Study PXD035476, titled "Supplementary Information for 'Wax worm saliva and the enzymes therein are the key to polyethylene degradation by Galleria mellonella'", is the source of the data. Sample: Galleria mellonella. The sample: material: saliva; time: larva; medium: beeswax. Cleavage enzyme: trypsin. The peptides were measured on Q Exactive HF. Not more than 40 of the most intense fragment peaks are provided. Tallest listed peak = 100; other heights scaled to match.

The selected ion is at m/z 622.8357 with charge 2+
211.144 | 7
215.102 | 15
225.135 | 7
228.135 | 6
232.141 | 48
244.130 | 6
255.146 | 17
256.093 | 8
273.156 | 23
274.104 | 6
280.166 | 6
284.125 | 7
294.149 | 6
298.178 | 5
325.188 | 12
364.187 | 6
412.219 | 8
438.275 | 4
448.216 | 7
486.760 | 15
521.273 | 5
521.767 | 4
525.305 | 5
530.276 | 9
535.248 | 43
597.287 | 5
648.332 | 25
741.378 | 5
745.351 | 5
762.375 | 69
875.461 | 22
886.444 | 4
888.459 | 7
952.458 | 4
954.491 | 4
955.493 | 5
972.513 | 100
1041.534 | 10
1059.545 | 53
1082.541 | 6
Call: GKSPINISTDGR
Confidence in the match: 0.99
Mods: none
Molecular formula: C51H89N17O19
Calculated monoisotopic mass: 1243.6521 Da
Precursor error: +3.8 ppm
Matched intensity: 87%
Bonds covered: 8 of 11
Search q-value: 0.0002
Order not fixed by the main ion series: G1-K2, T9-D10, G11-R12
Fragment assignments:
y2	232.141
y4	448.216
y5	535.248
y6	648.332
y7	762.375
y8	875.461
y9	972.513
y9++	486.760
y10	1059.545
y10++	530.276
b3	273.156
y7-NH3	745.351
y9-NH3	955.493
y10-H2O	1041.534
y10-H2O++	521.273
y10-NH3++	521.767
b3-H2O	255.146
int PI	211.144
int IN	228.135
int TDG-H2O	256.093
int TDG	274.104
int SPI-H2O	280.166
int SPI	298.178
int PIN	325.188
int SPIN	412.219
int PINI	438.275
int PINIS	525.305